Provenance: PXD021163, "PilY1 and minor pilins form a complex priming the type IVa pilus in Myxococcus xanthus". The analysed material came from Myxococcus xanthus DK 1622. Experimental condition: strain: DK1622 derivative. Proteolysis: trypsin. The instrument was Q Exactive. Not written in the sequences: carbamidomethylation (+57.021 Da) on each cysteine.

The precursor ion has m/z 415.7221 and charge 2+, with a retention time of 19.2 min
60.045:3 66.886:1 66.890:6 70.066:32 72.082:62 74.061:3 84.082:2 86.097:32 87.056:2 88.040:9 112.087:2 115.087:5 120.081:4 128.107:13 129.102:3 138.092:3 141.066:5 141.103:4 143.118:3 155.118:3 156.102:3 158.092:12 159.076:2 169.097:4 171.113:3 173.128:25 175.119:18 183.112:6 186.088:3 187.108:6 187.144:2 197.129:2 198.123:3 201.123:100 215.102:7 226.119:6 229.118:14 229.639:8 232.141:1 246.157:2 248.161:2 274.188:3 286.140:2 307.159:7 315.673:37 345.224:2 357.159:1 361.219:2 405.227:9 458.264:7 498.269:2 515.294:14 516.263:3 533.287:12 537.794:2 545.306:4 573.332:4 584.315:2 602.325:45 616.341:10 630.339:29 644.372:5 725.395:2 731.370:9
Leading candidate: DLSGPSVR (99%)
Chemical formula: C34H59N11O13 | Theoretical neutral mass: 829.4294 Da | Mass error: +0.3 ppm | Cleavages seen: 6 of 7 | Species: Myxococcus xanthus | Measured neutral mass: 829.430 Da | Order not fixed by the main ion series: D1-L2
Fragment annotation: 60.045 -> S immonium, 70.066 -> P immonium, 72.082 -> V immonium, 86.097 -> L/I immonium, 88.040 -> a_1, 112.087 -> R-NH3 immonium, 158.092 -> y_1-NH3, 169.097 -> internal SV-H2O, 175.119 -> y_1, 187.108 -> internal SV, 201.123 -> a_2, 229.118 -> b_2, 229.639 -> y_4^2, 274.188 -> y_2, 361.219 -> y_3, 498.269 -> y_5-NH3, 515.294 -> y_5, 584.315 -> y_6-H2O, 602.325 -> y_6